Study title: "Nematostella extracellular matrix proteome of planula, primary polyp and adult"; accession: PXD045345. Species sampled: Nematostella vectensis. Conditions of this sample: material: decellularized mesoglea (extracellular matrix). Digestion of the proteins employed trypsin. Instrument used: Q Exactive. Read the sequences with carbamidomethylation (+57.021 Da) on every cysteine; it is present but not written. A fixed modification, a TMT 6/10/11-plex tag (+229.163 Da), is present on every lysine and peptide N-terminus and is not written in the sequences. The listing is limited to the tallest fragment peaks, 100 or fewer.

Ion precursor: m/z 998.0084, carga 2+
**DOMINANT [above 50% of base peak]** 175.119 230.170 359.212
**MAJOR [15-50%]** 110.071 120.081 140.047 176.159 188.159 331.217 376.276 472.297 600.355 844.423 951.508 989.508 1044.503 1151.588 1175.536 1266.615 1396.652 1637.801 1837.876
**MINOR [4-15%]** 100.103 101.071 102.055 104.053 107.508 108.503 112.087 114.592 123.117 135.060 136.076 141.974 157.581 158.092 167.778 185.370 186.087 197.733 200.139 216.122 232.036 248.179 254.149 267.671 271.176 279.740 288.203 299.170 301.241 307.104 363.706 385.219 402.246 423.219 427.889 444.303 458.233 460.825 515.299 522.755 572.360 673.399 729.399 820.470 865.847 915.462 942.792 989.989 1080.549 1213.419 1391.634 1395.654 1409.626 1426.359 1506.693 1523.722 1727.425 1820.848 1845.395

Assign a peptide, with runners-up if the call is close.
- EIQEDAEMFSLANIR (0.99)

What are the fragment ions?
* 359.212 = b1
* 230.170 = intact tag
* 175.119 = y1
* 844.423 = b5
* 1151.588 = y10
* 331.217 = a1
* 600.355 = b3
* 472.297 = b2
* 1044.503 = b7
* 120.081 = Imm-F
* 1266.615 = y11
* 1175.536 = b8
* 951.508 = y8
* 915.462 = b6
* 104.053 = Imm-M
* 101.071 = Imm-Q
* 673.399 = y6
* 271.176 = y2-17
* 288.203 = y2
* 444.303 = a2
* 158.092 = y1-17
* 402.246 = y3
* 1506.693 = y13-17
* 102.055 = Imm-E
* 385.219 = y3-17
* 1523.722 = y13
* 1391.634 = b10-18
* 1395.654 = y12
* 729.399 = b4
* 112.087 = Imm-R-17
* 299.170 = internal LAN
* 820.470 = y7
* 572.360 = a3
* 186.087 = internal AN
* 1080.549 = y9

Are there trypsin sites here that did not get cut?
No.

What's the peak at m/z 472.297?
The m/z 472.297 peak is b2, meaning the first 2 residues (EI), charge 1+.

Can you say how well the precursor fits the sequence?
Calc. m/z 998.0064, error +2.0 ppm.